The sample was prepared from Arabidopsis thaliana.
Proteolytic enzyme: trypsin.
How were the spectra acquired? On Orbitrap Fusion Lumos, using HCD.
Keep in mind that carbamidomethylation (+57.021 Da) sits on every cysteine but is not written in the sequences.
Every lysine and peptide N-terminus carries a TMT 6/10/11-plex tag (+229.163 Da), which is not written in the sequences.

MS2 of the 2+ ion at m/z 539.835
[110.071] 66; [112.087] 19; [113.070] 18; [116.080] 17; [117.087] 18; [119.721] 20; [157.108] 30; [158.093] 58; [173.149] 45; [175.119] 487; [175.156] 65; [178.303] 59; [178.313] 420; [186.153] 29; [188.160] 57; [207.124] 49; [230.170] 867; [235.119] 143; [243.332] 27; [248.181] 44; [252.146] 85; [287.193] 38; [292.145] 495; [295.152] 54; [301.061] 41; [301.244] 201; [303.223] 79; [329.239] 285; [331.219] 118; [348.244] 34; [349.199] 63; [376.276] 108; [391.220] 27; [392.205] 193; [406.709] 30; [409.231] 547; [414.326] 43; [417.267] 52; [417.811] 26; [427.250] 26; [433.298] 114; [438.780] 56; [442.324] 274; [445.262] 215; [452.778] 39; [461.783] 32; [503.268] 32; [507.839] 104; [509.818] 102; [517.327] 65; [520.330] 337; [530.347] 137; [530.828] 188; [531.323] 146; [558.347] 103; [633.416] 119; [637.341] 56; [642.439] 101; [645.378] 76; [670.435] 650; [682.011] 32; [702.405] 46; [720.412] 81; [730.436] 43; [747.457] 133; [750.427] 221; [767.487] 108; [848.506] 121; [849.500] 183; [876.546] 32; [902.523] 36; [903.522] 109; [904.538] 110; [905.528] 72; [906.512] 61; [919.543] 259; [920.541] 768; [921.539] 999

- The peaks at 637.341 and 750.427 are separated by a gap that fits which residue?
  That is a gap of 113.086, so it matches leucine or isoleucine (L/I) (residue mass 113.084).

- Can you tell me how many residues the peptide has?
  The peptide is 7 residues long.

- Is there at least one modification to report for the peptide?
  Negative.

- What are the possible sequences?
  VIVEPHR, 0.90

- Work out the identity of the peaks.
  230.170 is cleaved tag | 670.435 is b4 | 409.231 is y3 | 175.119 is y1 | 329.239 is b1 | 442.324 is b2 | 750.427 is y6 | 301.244 is a1 | 392.205 is y3-NH3 | 530.828 is precursor-H2O 2+ | 531.323 is precursor-NH3 2+ | 904.538 is b6 | 767.487 is b5 | 642.439 is a4 | 110.071 is imm(H) | 158.093 is y1-NH3 | 637.341 is y5 | 295.152 is y2-NH3 | 414.326 is a2 | 452.778 is b6 2+ | 876.546 is a6 | 157.108 is y1-H2O | 391.220 is y3-H2O | 112.087 is imm(R-NH3)

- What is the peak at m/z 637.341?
  m/z 637.341 is y5: the last 5 residues (VEPHR), charge 1+.

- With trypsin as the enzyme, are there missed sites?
  None were missed.